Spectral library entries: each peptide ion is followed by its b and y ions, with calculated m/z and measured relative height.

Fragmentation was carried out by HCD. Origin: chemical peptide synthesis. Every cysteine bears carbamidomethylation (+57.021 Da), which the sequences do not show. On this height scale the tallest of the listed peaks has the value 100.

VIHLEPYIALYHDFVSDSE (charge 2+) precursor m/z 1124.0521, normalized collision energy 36
m/z=213.160 h=1 label=b2
m/z=235.092 h=2 label=y2
m/z=350.219 h=100 label=b3
m/z=463.303 h=19 label=b4
m/z=592.345 h=21 label=b5
m/z=683.288 h=2 label=y6
m/z=725.398 h=1 label=b12++
m/z=782.912 h=3 label=b13++
m/z=852.461 h=2 label=b7
m/z=935.374 h=11 label=y8
m/z=965.545 h=2 label=b8
m/z=1036.583 h=3 label=b9
m/z=1098.438 h=4 label=y9
m/z=1149.667 h=3 label=b10
m/z=1282.559 h=2 label=y11
m/z=1312.730 h=2 label=b11
m/z=1655.759 h=3 label=y14

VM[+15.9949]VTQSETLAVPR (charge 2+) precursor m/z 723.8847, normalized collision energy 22
m/z=175.119 h=1 label=y1
m/z=247.111 h=65 label=b2
m/z=272.172 h=100 label=y2
m/z=346.180 h=39 label=b3
m/z=371.240 h=35 label=y3
m/z=442.277 h=24 label=y4
m/z=447.227 h=16 label=b4
m/z=555.361 h=9 label=y5
m/z=575.286 h=14 label=b5
m/z=600.833 h=2 label=y11++
m/z=656.409 h=11 label=y6
m/z=662.318 h=3 label=b6
m/z=674.350 h=8 label=y12++
m/z=785.452 h=12 label=y7
m/z=791.360 h=3 label=b7
m/z=872.484 h=44 label=y8
m/z=892.408 h=2 label=b8
m/z=1000.542 h=32 label=y9
m/z=1005.492 h=9 label=b9
m/z=1076.529 h=28 label=b10
m/z=1101.590 h=68 label=y10
m/z=1175.598 h=40 label=b11
m/z=1200.658 h=79 label=y11

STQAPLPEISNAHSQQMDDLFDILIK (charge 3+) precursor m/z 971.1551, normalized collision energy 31
m/z=147.113 h=29 label=y1
m/z=189.087 h=22 label=b2
m/z=260.197 h=28 label=y2
m/z=317.146 h=94 label=b3
m/z=373.281 h=38 label=y3
m/z=388.183 h=100 label=b4
m/z=485.235 h=18 label=b5
m/z=486.365 h=45 label=y4
m/z=601.392 h=18 label=y5
m/z=748.460 h=8 label=y6
m/z=851.927 h=13 label=y14++
m/z=861.544 h=22 label=y7
m/z=976.571 h=16 label=y8
m/z=987.983 h=18 label=y17++
m/z=1044.525 h=17 label=y18++
m/z=1091.598 h=6 label=y9
m/z=1222.639 h=7 label=y10
m/z=1565.788 h=15 label=y13

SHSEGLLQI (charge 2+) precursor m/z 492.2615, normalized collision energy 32
m/z=132.102 h=24 label=y1
m/z=225.098 h=17 label=b2
m/z=260.160 h=7 label=y2
m/z=312.130 h=4 label=b3
m/z=362.685 h=2 label=b7++
m/z=441.173 h=4 label=b4
m/z=498.194 h=21 label=b5
m/z=611.278 h=100 label=b6
m/z=724.362 h=31 label=b7
m/z=852.421 h=10 label=b8

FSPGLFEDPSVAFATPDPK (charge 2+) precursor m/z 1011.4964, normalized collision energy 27
m/z=147.113 h=7 label=y1
m/z=244.166 h=48 label=y2
m/z=456.245 h=18 label=y4
m/z=502.266 h=8 label=b5
m/z=557.293 h=14 label=y5
m/z=628.330 h=7 label=y6
m/z=649.334 h=7 label=b6
m/z=775.398 h=9 label=y7
m/z=893.404 h=8 label=b8
m/z=894.446 h=100 label=y17++
m/z=1129.589 h=52 label=y11
m/z=1244.616 h=20 label=y12
m/z=1373.658 h=17 label=y13
m/z=1520.727 h=19 label=y14

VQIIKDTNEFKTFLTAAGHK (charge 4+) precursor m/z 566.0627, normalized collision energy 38
m/z=147.113 h=42 label=y1
m/z=228.134 h=100 label=b2
m/z=284.172 h=30 label=y2
m/z=341.193 h=27 label=y3
m/z=341.218 h=6 label=b3
m/z=412.230 h=54 label=y4
m/z=483.267 h=58 label=y5
m/z=522.284 h=6 label=b13+++
m/z=584.315 h=67 label=y6
m/z=603.316 h=9 label=y16+++
m/z=610.843 h=6 label=y11++
m/z=641.011 h=6 label=y17+++
m/z=641.019 h=6 label=b17+++
m/z=675.364 h=6 label=y12++
m/z=697.399 h=34 label=y7
m/z=709.388 h=6 label=b12++
m/z=721.392 h=9 label=y19+++
m/z=732.386 h=9 label=y13++
m/z=782.910 h=12 label=y14++
m/z=840.423 h=27 label=y15++
m/z=844.468 h=30 label=y8
m/z=904.471 h=37 label=y16++
m/z=945.515 h=43 label=y9
m/z=961.013 h=7 label=y17++
m/z=961.025 h=7 label=b17++
m/z=1073.610 h=12 label=y10
m/z=1220.679 h=7 label=y11